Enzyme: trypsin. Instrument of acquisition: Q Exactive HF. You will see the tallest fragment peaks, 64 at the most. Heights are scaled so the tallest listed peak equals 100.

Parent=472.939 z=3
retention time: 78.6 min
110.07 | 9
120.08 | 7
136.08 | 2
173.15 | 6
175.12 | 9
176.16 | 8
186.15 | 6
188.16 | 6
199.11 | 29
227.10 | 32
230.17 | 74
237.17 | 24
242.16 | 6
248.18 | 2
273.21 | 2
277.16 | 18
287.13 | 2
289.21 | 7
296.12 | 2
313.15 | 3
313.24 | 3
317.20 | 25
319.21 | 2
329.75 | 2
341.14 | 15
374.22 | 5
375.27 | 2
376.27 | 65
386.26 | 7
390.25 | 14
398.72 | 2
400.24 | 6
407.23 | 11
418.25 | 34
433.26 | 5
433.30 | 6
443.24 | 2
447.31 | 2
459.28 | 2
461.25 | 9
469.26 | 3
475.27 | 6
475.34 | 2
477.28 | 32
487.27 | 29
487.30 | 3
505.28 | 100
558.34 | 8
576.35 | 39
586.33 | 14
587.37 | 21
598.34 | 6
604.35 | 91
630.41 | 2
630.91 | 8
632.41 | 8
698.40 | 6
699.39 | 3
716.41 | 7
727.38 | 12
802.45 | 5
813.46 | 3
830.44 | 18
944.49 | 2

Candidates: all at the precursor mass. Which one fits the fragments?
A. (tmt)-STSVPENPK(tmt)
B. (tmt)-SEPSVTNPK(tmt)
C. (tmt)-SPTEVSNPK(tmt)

Result: A, (tmt)-STSVPENPK(tmt).

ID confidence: 99%
Annotation:
ion	m/z
y1	376.27
y2++	237.17
y3	587.37
y4	716.41
y5	813.46
y5++	407.23
b1	317.20
b2	418.25
b3	505.28
b4	604.35
b6	830.44
b7	944.49
y4-H2O	698.40
y4-NH3	699.39
y5-NH3++	398.72
b2-H2O	400.24
b3-H2O	487.27
b4-H2O	586.33
a1	289.21
a2	390.25
a3	477.28
a4	576.35
a6	802.45
int PE-CO	199.11
int PE	227.10
int PEN	341.14
whole tag	230.17